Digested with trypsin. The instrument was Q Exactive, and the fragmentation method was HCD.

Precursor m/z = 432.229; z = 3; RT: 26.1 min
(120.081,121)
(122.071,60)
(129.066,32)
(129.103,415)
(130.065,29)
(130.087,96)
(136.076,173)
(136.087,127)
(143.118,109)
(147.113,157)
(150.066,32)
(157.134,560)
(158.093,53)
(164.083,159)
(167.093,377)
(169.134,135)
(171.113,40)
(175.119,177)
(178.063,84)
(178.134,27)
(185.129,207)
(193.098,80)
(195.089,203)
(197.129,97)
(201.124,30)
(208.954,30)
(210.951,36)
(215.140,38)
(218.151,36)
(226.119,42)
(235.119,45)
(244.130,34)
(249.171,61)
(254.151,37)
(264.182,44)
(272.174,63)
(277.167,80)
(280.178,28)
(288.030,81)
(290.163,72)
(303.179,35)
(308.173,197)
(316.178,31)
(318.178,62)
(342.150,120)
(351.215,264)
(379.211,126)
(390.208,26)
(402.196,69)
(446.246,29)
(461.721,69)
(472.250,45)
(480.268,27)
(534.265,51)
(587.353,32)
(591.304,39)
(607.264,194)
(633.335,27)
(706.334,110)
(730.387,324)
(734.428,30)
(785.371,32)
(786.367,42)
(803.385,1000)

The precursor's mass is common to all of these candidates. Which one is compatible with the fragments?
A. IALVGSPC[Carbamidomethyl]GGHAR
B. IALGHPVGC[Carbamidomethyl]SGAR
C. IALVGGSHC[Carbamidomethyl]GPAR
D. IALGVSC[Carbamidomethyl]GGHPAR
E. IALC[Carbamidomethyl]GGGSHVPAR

B = IALGHPVGC[Carbamidomethyl]SGAR. b and y ion matches: 3 for A, 9 for B, 3 for C, 4 for D and 3 for E.

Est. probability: 99%
Fragment matches: 157.134 -> a(2)+, 158.093 -> y(1)-NH3+, 175.119 -> y(1)+, 185.129 -> b(2)+, 254.151 -> internal PVG, 303.179 -> y(3)+, 308.173 -> internal LGH, 379.211 -> internal ALGH, 390.208 -> y(4)+, 402.196 -> y(8)++, 461.721 -> y(9)-H2O++, 591.304 -> y(12)++, 607.264 -> y(6)+, 706.334 -> y(7)+, 785.371 -> y(8)-H2O+, 786.367 -> y(8)-NH3+, 803.385 -> y(8)+